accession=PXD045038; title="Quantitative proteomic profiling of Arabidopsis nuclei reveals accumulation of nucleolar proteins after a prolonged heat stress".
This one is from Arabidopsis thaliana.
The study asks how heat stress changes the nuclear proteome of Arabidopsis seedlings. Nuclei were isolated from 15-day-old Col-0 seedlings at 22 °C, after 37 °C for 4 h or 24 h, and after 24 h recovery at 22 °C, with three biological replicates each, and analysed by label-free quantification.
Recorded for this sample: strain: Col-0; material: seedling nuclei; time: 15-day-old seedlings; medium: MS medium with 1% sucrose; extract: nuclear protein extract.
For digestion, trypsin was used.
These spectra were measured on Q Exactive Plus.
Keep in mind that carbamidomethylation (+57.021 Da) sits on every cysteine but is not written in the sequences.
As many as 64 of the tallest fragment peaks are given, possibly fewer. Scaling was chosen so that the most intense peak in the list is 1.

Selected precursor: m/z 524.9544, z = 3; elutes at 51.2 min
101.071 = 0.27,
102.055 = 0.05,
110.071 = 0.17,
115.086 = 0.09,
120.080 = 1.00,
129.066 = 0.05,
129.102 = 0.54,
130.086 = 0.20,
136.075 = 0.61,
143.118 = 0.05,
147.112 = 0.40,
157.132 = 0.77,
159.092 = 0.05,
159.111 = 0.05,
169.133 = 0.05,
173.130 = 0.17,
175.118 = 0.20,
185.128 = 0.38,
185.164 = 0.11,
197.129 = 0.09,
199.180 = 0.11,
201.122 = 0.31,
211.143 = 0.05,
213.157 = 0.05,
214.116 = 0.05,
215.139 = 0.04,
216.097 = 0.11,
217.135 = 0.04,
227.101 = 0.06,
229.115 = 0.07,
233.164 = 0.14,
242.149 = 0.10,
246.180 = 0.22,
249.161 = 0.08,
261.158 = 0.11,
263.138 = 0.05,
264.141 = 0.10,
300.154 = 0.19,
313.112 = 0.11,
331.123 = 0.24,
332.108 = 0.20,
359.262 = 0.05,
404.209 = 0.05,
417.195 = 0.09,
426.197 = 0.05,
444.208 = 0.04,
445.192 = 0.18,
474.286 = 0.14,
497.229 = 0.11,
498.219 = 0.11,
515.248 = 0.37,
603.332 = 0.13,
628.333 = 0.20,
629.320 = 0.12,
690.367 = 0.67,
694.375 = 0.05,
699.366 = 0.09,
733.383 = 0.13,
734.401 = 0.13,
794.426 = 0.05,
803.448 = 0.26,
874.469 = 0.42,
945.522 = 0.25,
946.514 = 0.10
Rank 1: ALDSQIAALSEDIVK
Certainty: 0.99
Mods: none
Mass error: +0.5 ppm
Explained intensity: 54%
Bond coverage: 12 of 14
Measured neutral mass: 1571.841 Da
Residues whose order the peaks leave open: A1-L2, S4-Q5
Peak labels:
| m/z | ion |
|---|---|
| 101.071 | imm(Q) |
| 102.055 | imm(E) |
| 129.102 | y1-H2O |
| 130.086 | y1-NH3 |
| 147.112 | y1 |
| 157.132 | a2 |
| 185.128 | b2 |
| 246.180 | y2 |
| 300.154 | b3 |
| 313.112 | DSQ-H2O internal |
| 331.123 | DSQ internal |
| 332.108 | SED internal |
| 359.262 | y3 |
| 444.208 | LDSQ internal |
| 445.192 | LSED internal |
| 474.286 | y4 |
| 497.229 | b5-H2O |
| 498.219 | b5-NH3 |
| 515.248 | b5 |
| 603.332 | y5 |
| 628.333 | b6 |
| 690.367 | y6 |
| 699.366 | b7 |
| 803.448 | y7 |
| 945.522 | y9 |